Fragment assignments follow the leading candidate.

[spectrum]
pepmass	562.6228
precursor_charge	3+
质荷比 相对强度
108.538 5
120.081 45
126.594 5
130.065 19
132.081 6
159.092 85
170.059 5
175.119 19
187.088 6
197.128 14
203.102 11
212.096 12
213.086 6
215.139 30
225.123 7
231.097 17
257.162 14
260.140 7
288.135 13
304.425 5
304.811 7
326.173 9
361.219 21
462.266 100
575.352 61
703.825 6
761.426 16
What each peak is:
y1 +R 175.119
y3 +SV 361.219
y4 +T 462.266
y5 +L 575.352
y6 +W 761.426
y2-NH3 257.162
b2-H2O 225.123
b3-H2O 326.173
a2 215.139
internal TE-CO 203.102
internal TE-H2O 213.086
internal TE 231.097
internal TW-CO 260.140
internal TW 288.135
imm F 120.081
imm W 159.092
First choice: ELTEFGFTWLTSVR
Confidence: 90%
Alternative assignments: none found
Mods: none | Elemental formula: C79H116N18O23 | Mass error: +0.3 ppm | Bond coverage: 5 of 13 | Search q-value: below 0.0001 | Protein match: Uncharacterized protein YvbH (yvbH, O32245) | Position in protein: 173-186 | Protein's organism: Bacillus subtilis | Neutral mass: 1684.847 Da

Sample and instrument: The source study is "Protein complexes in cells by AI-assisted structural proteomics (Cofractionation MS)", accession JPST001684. The biological material was derived from Bacillus subtilis subsp. subtilis str. 168. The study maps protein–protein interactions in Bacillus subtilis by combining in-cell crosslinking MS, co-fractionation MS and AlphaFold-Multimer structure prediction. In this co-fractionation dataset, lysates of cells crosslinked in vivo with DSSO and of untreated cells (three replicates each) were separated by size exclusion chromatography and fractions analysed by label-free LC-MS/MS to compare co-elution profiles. The proteins had been digested by trypsin. What were the spectra measured on? Q Exactive.